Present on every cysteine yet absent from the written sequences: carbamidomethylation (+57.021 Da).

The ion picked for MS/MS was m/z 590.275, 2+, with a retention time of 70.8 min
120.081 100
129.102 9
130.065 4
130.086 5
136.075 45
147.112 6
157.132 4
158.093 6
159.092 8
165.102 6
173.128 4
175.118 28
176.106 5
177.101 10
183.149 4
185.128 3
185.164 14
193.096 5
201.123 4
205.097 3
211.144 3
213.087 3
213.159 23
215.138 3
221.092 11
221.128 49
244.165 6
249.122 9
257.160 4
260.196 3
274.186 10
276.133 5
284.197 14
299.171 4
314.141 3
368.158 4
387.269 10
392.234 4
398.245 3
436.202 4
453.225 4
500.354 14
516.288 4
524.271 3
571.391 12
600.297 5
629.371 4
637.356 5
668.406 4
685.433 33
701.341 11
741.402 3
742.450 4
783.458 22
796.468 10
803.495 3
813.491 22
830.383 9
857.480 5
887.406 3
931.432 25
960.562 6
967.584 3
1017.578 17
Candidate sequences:
- TFTETFFMR - 99%
Calculated mass: 1178.5430 Da
Share of listed intensity explained: 37%
Bond coverage: 6 of 8
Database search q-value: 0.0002
Organism: Mus musculus
Labelled peaks: 120.081 F immonium; 158.093 y1-NH3; 175.118 y1; 221.128 a2; 249.122 b2; 436.202 y3-NH3; 453.225 y3; 600.297 y4; 701.341 y5; 830.383 y6; 931.432 y7

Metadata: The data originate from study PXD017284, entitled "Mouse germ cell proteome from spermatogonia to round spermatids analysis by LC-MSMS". The sample was taken from Mus musculus. The peptides result from digestion with trypsin. Measured on Q Exactive HF (HCD).